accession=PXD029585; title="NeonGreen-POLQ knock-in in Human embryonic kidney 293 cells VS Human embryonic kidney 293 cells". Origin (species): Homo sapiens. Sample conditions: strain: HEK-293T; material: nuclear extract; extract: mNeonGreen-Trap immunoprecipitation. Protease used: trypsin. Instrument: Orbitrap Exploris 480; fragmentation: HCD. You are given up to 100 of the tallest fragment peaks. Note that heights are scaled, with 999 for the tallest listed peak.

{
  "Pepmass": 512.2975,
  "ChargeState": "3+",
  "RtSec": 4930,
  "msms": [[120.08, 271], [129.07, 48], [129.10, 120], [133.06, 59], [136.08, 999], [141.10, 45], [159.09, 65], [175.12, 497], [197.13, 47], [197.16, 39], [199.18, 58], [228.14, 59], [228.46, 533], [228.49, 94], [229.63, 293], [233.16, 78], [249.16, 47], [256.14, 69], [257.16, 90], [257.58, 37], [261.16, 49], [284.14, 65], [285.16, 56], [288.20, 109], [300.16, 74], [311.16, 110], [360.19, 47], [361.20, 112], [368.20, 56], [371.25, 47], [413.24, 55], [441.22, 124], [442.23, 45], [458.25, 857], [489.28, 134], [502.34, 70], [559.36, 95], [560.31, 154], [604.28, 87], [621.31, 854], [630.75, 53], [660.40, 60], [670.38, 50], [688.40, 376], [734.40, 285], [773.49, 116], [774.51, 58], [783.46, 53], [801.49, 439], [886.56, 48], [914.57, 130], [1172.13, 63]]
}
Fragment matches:
m/z 175.12: y(1) +R
m/z 361.20: y(2) +W
m/z 458.25: y(3) +P
m/z 229.63: y(3)(2+)
m/z 621.31: y(4) +Y
m/z 311.16: y(4)(2+)
m/z 734.40: y(5) +I
m/z 502.34: b(4)
m/z 559.36: b(5) +G
m/z 688.40: b(6) +E
m/z 801.49: b(7) +L
m/z 914.57: b(8) +I
m/z 441.22: y(3)-NH3
m/z 371.25: b(3)-H2O
m/z 660.40: a(6)
m/z 773.49: a(7)
m/z 233.16: int. LF-CO
m/z 256.14: int. PW-CO
m/z 261.16: int. LF
m/z 284.14: int. PW
m/z 300.16: int. LGE
m/z 120.08: immonium F
m/z 136.08: immonium Y
m/z 159.09: immonium W
Matches:
* KLFLGELIYPWR (prob. 0.99)
PTMs: none | Molecular formula: C77H115N17O16 | Theoretical neutral mass: 1533.8708 Da | Bond coverage: 8 of 11 | Source protein: Isoform 2 of Phosphatidylinositol N-acetylglucosaminyltransferase subunit Q (PIGQ, Q9BRB3-2) | Residues: 563-574 | Species: Homo sapiens | Observed mass: 1533.871 Da